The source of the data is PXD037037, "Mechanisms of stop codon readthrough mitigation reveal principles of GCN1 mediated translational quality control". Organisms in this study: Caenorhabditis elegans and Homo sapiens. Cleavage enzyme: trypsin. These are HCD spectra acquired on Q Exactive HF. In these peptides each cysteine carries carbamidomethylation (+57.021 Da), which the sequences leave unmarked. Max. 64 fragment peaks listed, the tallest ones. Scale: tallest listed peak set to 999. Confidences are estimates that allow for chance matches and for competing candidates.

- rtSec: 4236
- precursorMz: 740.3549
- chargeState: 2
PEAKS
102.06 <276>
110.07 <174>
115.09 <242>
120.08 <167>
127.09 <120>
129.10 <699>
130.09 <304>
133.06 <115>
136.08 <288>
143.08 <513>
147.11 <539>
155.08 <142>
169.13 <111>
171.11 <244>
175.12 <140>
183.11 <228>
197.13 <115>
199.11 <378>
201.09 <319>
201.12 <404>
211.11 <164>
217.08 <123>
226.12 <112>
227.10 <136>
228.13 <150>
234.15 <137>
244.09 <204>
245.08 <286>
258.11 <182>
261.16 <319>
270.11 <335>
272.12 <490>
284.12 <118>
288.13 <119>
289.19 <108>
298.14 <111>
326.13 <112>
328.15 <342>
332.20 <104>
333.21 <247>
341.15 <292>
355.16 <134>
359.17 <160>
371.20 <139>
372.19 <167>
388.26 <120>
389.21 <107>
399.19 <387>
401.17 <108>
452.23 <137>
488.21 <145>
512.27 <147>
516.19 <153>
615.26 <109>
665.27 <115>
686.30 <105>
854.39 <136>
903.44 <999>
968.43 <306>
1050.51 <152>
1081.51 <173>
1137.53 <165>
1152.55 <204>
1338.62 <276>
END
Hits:
  AAEASFPSTDDVAAK | 99%
PTMs: none | Molecular formula: C63H98N16O25 | Calculated mass: 1478.6889 Da | Error: +4.3 ppm | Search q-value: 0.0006 | Protein match: Succinate dehydrogenase [ubiquinone] iron-sulfur subunit, mitochondrial (sdhb-1, Q09545) | Location: 31-45 | Specificity: one end was not made by the enzyme
Matched peaks:
102.06	E immonium
115.09	a2
120.08	F immonium
129.10	y1-H2O
130.09	y1-NH3
143.08	b2
147.11	y1
201.12	y2-NH3
272.12	b3
289.19	y3
388.26	y4
401.17	int PSTD
452.23	y9++
516.19	int PSTDD
615.26	int PSTDDV
903.44	y9
1050.51	y10
1137.53	y11